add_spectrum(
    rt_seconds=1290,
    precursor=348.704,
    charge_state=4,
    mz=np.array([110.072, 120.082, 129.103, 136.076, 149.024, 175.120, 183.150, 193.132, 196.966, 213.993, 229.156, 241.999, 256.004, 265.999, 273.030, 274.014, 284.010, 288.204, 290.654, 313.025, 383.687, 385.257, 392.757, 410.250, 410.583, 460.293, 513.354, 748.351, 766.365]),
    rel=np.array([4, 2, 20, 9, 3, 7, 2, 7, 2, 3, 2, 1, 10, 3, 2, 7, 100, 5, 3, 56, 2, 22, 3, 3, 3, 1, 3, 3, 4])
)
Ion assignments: y1+ +R at 175.120; y2+ +I at 288.204; y3+ +P at 385.257; y3++ at 193.132; y4+ +K at 513.354; y7++ +SAL at 392.757; y11+++ at 410.250; b7+ at 766.365; b7++ at 383.687; b7-H2O+ at 748.351; immonium H at 110.072; immonium Y at 136.076; y11+++ M+1 at 410.583
Top candidate: YHHGLSALKPIR
Certainty: very high, 99%
Modifications: none
Elemental formula: C64H102N20O15
Calculated monoisotopic mass: 1390.7834 Da
Intensity explained: 25%
Protein's organism: Homo sapiens
Residues the ladder does not order: H2-L5, S6-A7

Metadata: The sample comes from Homo sapiens. For digestion, trypsin was used. The method of fragmentation was HCD.